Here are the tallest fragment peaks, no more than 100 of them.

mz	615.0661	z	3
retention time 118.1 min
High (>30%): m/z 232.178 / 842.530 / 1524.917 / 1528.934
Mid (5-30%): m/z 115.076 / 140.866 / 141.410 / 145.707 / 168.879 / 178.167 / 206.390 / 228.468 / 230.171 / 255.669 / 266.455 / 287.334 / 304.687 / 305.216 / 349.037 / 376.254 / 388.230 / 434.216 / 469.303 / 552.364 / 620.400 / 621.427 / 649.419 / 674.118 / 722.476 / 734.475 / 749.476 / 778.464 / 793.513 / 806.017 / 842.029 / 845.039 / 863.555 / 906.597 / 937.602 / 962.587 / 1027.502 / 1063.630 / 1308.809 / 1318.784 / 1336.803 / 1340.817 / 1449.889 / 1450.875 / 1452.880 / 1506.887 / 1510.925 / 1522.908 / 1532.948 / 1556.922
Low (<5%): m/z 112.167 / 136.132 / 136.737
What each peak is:
305.216 → intact tag
376.254 → b1
469.303 → b3^2
552.364 → b5-H2O^2
621.427 → y3
722.476 → y4
734.475 → y8^2
793.513 → y5
906.597 → y6
937.602 → b3
Possible peptides: {"(+304.21)-AK(+304.21)ELATK(+304.21)LG": 0.90}
Modifications: a TMTpro tag on the N-terminus, a TMTpro tag on K2 and a TMTpro tag on K7; Molecular formula: C65[13C]21H150N14[15N]6O22; Precursor mass error: +0.2 ppm; Matched intensity: 18%; Bonds covered: 5 of 8; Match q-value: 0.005; Protein match: Large ribosomal subunit protein eL8 (Rpl7a, P12970); Protein positions: 258-266; Neutral mass: 1842.176 Da; Order not fixed by the main ion series: K2-E3, K7-G9

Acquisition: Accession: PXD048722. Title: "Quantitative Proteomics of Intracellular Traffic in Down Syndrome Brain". Sample from Mus musculus. Conditions of this sample: strain: Ts65Dn x B6C3F1 offspring; material: cerebral cortex synaptic fraction; extract: Triton-insoluble synaptic fraction. Proteins were cut into peptides with trypsin. Acquired on Orbitrap Fusion.